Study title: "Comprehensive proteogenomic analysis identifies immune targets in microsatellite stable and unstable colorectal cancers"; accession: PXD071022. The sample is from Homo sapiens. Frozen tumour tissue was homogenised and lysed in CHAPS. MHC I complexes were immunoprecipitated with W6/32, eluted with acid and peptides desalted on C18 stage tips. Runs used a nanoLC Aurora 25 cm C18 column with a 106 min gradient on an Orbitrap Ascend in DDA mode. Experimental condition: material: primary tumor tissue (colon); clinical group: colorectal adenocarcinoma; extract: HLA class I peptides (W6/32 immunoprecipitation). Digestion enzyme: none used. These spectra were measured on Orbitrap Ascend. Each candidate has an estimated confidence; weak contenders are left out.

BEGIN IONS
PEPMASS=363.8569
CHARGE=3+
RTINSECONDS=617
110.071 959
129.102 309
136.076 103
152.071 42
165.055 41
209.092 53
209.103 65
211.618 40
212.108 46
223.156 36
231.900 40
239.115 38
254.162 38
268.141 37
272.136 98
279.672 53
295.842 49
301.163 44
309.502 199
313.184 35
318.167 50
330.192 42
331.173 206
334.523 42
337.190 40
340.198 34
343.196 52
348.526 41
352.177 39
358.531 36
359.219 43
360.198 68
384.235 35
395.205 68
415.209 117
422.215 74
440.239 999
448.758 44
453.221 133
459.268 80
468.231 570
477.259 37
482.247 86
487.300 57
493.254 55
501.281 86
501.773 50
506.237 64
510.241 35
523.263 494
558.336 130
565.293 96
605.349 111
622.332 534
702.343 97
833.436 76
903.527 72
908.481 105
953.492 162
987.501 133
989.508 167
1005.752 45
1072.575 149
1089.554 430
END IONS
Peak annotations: 440.239 a4, 110.071 imm. H, 468.231 b4, 622.332 y5, 523.263 y4, 1089.554 precursor, 331.173 b3, 908.481 b8, 136.076 imm. Y, 395.205 y3, 506.237 y4-NH3, 384.235 internal-VQR
Hits:
1. RSSHVQRGY	0.99
Modified residues: none; Molecular formula: C45H72N18O14; Calculated monoisotopic mass: 1088.5475 Da; Precursor mass error: +1.2 ppm; Intensity explained: 54%; Backbone bonds with an ion: 5 of 8; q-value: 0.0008; Protein's organism: Homo sapiens; Neutral mass: 1088.549 Da